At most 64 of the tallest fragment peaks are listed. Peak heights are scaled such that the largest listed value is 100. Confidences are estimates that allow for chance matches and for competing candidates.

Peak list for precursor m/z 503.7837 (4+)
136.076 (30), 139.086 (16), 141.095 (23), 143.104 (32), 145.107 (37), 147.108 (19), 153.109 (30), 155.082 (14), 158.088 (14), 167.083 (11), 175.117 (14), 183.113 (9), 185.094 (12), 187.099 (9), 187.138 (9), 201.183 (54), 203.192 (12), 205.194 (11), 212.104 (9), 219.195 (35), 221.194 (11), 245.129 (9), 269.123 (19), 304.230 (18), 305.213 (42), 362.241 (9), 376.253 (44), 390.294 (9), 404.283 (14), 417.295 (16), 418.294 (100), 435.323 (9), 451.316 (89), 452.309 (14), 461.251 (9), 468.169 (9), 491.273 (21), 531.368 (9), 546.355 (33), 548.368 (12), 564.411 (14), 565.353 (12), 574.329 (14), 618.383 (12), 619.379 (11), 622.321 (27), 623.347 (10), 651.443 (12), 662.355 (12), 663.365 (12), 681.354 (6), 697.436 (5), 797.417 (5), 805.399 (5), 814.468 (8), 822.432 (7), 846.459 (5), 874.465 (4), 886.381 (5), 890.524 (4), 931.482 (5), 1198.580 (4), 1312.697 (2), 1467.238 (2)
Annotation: 269.123 = int. PGN; 305.213 = tag ion; 390.294 = a1; 418.294 = b1; 451.316 = y1; 546.355 = b2; 564.411 = y2; 651.443 = y3; 814.468 = b5; 1312.697 = y9
Match: (itraq8)-IQPGNPSC(mmts)TLSLK(itraq8)
Estimated confidence: 99%
Elemental formula: C73[13C]14H150N22[15N]2O25S2; Mass error: +0.1 ppm; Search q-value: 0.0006; Measured neutral mass: 2011.106 Da

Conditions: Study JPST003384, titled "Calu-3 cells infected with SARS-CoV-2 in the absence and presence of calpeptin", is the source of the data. Species: Homo sapiens. The sample: strain: Calu-3; material: cells. enzyme=trypsin. Data acquired on TripleTOF 5600.